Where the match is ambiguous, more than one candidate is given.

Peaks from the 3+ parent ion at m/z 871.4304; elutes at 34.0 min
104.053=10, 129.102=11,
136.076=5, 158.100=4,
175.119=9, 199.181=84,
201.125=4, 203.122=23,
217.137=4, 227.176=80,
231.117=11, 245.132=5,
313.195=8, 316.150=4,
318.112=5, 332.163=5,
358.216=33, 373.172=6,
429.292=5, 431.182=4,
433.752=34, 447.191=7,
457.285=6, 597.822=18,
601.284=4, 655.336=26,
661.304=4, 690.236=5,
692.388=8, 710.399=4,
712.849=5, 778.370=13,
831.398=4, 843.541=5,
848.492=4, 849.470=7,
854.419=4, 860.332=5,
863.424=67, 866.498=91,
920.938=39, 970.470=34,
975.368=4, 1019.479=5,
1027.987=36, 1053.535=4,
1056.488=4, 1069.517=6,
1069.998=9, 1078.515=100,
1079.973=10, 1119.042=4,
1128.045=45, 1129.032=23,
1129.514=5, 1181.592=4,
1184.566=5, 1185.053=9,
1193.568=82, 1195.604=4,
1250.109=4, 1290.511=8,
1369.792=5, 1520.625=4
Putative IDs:
#1 LIMVTDVDGIMDDVNDPSTLHRR, probability 0.99
Precursor mass error: -1.5 ppm | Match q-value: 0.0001
Fragment annotation:
104.053=10 "imm M", 129.102=11 "?",
136.076=5 "?", 158.100=4 "?",
175.119=9 "y1", 199.181=84 "a2",
201.125=4 "int. VT", 203.122=23 "int. MV-CO",
217.137=4 "int. IM-CO", 227.176=80 "b2",
231.117=11 "int. MV", 245.132=5 "int. IM",
313.195=8 "?", 316.150=4 "int. VTD",
318.112=5 "?", 332.163=5 "int. MVT",
358.216=33 "b3", 373.172=6 "?",
429.292=5 "a4", 431.182=4 "?",
433.752=34 "y7(2+)", 447.191=7 "int. MVTD",
457.285=6 "b4", 597.822=18 "y10(2+)",
601.284=4 "?", 655.336=26 "y11(2+)",
661.304=4 "?", 690.236=5 "?",
692.388=8 "int. PSTLHR", 710.399=4 "?",
712.849=5 "y12(2+)", 778.370=13 "y13(2+)",
831.398=4 "?", 843.541=5 "?",
848.492=4 "y7-H2O", 849.470=7 "y7-NH3",
854.419=4 "y15-H2O(2+)", 860.332=5 "?",
863.424=67 "y15(2+)", 866.498=91 "y7",
920.938=39 "y16(2+)", 970.470=34 "y17(2+)",
975.368=4 "?", 1019.479=5 "y18-NH3(2+)",
1027.987=36 "y18(2+)", 1053.535=4 "?",
1056.488=4 "?", 1069.517=6 "?",
1069.998=9 "y19-NH3(2+)", 1078.515=100 "y19(2+)",
1079.973=10 "?", 1119.042=4 "y20-H2O(2+)",
1128.045=45 "y20(2+)", 1129.032=23 "?",
1129.514=5 "?", 1181.592=4 "?",
1184.566=5 "y21-H2O(2+)", 1185.053=9 "y21-NH3(2+)",
1193.568=82 "y21(2+)", 1195.604=4 "?",
1250.109=4 "y22(2+)", 1290.511=8 "?",
1369.792=5 "?", 1520.625=4 "?"

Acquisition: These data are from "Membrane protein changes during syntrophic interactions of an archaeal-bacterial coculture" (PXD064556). Species listed for the study: Nitratidesulfovibrio vulgaris str. Hildenborough and Methanococcus maripaludis S2. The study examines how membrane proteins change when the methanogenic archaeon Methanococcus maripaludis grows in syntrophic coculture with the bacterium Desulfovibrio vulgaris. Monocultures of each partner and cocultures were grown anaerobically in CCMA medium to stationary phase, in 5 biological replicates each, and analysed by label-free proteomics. Sample conditions: treatment: monoculture; material: whole cells; medium: CCMA medium, anaerobic, 37 °C; time: stationary phase. Enzyme used for proteolysis: trypsin. The fragmentation method was HCD, and the measurements were made on Orbitrap Exploris 480.